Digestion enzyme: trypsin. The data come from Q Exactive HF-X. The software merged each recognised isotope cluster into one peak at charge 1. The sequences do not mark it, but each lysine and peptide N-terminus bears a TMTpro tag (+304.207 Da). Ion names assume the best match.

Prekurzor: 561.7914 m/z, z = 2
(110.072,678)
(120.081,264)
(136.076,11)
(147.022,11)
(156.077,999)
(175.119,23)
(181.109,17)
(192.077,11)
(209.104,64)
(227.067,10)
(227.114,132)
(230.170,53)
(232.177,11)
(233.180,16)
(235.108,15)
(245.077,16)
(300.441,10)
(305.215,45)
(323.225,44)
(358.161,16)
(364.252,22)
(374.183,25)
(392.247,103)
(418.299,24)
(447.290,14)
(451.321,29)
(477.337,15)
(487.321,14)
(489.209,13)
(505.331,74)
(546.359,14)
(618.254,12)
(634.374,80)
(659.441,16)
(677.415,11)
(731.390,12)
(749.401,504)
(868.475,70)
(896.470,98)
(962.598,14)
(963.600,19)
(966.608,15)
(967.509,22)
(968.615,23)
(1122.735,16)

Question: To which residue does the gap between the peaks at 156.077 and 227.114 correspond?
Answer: A gap of 71.037 fits alanine (A), residue mass 71.037.

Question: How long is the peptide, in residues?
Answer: 7 residues long.

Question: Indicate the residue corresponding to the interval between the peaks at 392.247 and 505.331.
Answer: With a residue mass of 113.084, leucine or isoleucine (L/I) matches the gap of 113.084.

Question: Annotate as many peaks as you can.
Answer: 156.08 [y1 +H], 227.11 [y2 +A], 374.18 [y3 +F], 489.21 [y4 +D], 618.25 [y5 +E], 392.25 [b1 +S], 505.33 [b2 +I], 634.37 [b3 +E], 749.40 [b4 +D], 896.47 [b5 +F], 967.51 [b6 +A], 209.10 [y2-H2O], 487.32 [b2-H2O], 731.39 [b4-H2O], 364.25 [a1], 477.34 [a2], 868.48 [a5], 227.07 [int. ED-H2O], 245.08 [int. ED], 358.16 [int. IED], 110.07 [imm. H], 120.08 [imm. F], 305.22 [whole tag]

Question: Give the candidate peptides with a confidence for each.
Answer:
1. SIEDFAH, 99%

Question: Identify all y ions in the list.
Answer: y1, y2, y3, y4 and y5.

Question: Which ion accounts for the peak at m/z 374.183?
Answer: m/z 374.183 = y3; the last 3 residues (FAH), charge 1+.

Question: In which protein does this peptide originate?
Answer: Isocitrate dehydrogenase [NADP] cytoplasmic (IDH1, O75874), residues 188 to 194.